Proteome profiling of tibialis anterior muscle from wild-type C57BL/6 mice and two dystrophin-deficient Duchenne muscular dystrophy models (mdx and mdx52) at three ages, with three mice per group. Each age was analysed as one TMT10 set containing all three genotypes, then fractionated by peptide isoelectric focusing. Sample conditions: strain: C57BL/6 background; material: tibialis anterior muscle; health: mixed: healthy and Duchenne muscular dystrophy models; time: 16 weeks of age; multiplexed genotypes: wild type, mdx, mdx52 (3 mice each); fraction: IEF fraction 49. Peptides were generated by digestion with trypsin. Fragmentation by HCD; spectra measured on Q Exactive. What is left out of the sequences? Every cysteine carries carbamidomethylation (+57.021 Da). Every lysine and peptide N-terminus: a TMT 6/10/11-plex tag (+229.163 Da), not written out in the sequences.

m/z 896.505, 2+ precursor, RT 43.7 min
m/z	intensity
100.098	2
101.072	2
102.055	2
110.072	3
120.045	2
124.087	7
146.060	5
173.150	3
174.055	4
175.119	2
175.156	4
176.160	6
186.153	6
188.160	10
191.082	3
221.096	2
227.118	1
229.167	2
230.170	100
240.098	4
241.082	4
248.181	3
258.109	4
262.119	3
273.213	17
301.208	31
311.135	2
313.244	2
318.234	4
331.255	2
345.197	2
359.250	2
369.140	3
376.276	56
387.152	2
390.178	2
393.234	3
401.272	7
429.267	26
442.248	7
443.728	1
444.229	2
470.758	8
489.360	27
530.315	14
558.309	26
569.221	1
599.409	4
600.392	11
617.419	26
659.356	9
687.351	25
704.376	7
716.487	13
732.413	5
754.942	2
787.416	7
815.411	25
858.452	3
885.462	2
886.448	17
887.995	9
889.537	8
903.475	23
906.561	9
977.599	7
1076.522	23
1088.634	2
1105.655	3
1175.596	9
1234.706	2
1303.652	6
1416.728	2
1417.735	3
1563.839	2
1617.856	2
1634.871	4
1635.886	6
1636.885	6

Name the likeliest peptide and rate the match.
1. AQEEQAW(kyn)VQLK: 90%

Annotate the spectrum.
  376.276 y1
  489.360 y2
  617.419 y3
  716.487 y4
  906.561 y5
  977.599 y6
  1105.655 y7
  1234.706 y8
  301.208 b1
  429.267 b2
  558.309 b3
  687.351 b4
  815.411 b5
  886.448 b6
  1076.522 b7
  1175.596 b8
  1303.652 b9
  1416.728 b10
  359.250 y1-NH3
  599.409 y3-H2O
  600.392 y3-NH3
  889.537 y5-NH3
  1088.634 y7-NH3
  273.213 a1
  401.272 a2
  530.315 a3
  659.356 a4
  787.416 a5
  858.452 a6
  887.995 parent-NH3(2+)
  240.098 internal QE-H2O
  258.109 internal QE
  262.119 internal AW(kyn)
  369.140 internal QEE-H2O
  387.152 internal QEE
  390.178 internal QAW(kyn)
  101.072 imm(Q)
  102.055 imm(E)
  230.170 whole tag
  1417.735 b10 M+1

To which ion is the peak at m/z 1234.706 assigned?
mz=1234.706; ion=y8; description=the last 8 residues (EQAWVQLK), charge 1+